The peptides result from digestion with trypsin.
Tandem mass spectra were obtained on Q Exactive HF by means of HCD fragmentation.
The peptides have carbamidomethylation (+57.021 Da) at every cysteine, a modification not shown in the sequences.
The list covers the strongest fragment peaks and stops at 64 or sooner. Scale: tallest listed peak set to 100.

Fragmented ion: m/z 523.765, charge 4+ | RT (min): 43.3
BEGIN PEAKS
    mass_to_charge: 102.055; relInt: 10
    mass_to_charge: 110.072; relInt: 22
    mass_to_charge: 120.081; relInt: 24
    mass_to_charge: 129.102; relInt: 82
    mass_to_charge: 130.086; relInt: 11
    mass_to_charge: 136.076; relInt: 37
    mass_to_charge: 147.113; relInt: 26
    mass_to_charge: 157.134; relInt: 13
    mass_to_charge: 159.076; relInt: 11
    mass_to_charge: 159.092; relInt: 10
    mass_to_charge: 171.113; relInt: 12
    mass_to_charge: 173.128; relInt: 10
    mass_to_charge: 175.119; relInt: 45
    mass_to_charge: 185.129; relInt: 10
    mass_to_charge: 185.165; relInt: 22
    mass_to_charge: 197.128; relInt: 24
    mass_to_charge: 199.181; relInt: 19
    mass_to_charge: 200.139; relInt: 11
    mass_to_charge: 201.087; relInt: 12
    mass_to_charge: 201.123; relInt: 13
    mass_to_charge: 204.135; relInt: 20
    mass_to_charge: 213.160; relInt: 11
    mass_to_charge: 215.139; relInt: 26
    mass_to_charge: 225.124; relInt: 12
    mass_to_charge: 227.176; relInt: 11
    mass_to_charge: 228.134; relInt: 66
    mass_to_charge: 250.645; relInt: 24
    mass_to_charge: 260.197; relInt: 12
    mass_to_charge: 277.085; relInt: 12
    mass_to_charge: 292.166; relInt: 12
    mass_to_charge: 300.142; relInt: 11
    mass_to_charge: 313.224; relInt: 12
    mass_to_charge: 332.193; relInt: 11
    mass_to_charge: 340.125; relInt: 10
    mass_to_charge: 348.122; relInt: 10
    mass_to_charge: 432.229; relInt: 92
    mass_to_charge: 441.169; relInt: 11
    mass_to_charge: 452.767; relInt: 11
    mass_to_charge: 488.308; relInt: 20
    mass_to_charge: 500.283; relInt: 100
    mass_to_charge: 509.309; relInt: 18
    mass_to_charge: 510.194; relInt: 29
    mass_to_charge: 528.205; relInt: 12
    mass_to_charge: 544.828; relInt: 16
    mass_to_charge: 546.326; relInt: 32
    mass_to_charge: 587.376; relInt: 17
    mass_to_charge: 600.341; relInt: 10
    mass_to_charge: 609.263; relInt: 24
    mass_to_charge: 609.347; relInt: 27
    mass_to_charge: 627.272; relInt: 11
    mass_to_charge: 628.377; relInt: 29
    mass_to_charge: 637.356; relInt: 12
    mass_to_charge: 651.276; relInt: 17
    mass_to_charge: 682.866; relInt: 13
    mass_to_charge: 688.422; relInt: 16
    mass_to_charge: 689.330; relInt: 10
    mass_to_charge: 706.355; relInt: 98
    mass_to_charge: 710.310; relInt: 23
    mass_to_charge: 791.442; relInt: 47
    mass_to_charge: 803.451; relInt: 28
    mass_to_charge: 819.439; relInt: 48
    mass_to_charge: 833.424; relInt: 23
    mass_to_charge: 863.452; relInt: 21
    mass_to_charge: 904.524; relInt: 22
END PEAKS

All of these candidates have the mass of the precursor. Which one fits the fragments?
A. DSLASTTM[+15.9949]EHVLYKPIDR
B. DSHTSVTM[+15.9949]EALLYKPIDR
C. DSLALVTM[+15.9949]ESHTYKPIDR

Option B, DSHTSVTM[+15.9949]EALLYKPIDR. Count the b and y ions that match: 7 for A, 15 for B and 5 for C.

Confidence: almost certain, 99%
Peaks accounted for: 175.119 -> y1; 500.283 -> y4; 250.645 -> y4++; 628.377 -> y5; 791.442 -> y6; 904.524 -> y7; 452.767 -> y7++; 509.309 -> y8++; 544.828 -> y9++; 609.347 -> y10++; 682.866 -> y11++; 340.125 -> b3; 441.169 -> b4; 528.205 -> b5; 627.272 -> b6; 600.341 -> y10-H2O++; 510.194 -> b5-H2O; 609.263 -> b6-H2O; 710.310 -> b7-H2O; 348.122 -> int(M[+15.9949]EA); 102.055 -> imm. E; 110.072 -> imm. H; 136.076 -> imm. Y